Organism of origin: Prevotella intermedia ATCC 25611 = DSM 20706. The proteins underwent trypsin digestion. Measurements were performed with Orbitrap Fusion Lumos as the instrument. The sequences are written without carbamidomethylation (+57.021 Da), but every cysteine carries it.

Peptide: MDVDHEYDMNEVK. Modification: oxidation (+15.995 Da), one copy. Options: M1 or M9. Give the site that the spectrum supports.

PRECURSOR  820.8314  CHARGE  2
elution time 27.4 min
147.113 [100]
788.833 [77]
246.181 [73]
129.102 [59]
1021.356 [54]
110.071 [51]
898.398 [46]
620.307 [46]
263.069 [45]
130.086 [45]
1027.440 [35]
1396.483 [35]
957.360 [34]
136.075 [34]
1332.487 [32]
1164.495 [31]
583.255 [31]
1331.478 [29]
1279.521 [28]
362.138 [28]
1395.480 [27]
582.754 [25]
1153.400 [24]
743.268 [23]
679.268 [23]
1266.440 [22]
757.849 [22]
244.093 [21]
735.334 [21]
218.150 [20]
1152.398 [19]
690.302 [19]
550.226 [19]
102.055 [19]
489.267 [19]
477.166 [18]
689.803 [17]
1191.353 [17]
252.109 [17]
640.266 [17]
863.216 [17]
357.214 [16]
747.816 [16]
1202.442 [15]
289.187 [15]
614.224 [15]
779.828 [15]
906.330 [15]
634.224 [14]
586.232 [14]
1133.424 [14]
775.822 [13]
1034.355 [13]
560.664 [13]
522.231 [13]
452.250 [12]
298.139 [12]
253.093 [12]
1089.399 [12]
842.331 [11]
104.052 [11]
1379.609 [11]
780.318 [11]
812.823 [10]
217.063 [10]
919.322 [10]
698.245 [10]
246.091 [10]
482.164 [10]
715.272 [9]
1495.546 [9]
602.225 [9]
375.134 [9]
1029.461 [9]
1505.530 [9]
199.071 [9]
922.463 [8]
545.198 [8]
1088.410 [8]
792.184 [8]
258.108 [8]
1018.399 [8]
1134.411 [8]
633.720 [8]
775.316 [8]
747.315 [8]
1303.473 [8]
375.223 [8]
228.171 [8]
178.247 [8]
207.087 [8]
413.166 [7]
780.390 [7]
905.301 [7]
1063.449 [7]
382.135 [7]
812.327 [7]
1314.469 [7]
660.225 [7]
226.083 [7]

There is a fit between y5 at 620.307, y7 at 898.398 and b8 at 1021.356 and M1, and none between y5 at 620.307, y7 at 898.398 and b8 at 1021.356 and M9. The answer is M1, corresponding to M[Oxidation]DVDHEYDMNEVK.

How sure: high
Fragment assignments:
102.055: imm(E)
104.052: imm(M)
110.071: imm(H)
129.102: y1-H2O
130.086: y1-NH3
136.075: imm(Y)
147.113: y1
199.071: b2-CH4SO
226.083: internal NE-H2O
228.171: y2-H2O
244.093: internal NE
246.091: internal MN
246.181: y2
253.093: internal DH
263.069: b2
298.139: b3-CH4SO
357.214: y3-H2O
362.138: b3
375.134: internal MNE
375.223: y3
382.135: internal DHE
413.166: b4-CH4SO
477.166: b4
489.267: y4
545.198: internal DHEY
550.226: b5-CH4SO
582.754: y9 2+
583.255: y9 2+ 13C
586.232: a5
614.224: b5
620.307: y5
633.720: b10 2+
640.266: y10 2+
679.268: b6-CH4SO
689.803: y11 2+
690.302: y11 2+ 13C
698.245: b11 2+
715.272: a6
735.334: y6
743.268: b6
747.315: y12 2+
788.833: parent-CH4SO 2+
842.331: b7-CH4SO
898.398: y7
906.330: b7
957.360: b8-CH4SO
1021.356: b8
1027.440: y8
1152.398: b9
1153.400: b9 13C
1164.495: y9
1202.442: b10-CH4SO
1266.440: b10
1279.521: y10
1331.478: b11-CH4SO
1332.487: b11-CH4SO 13C
1395.480: b11
1396.483: b11 13C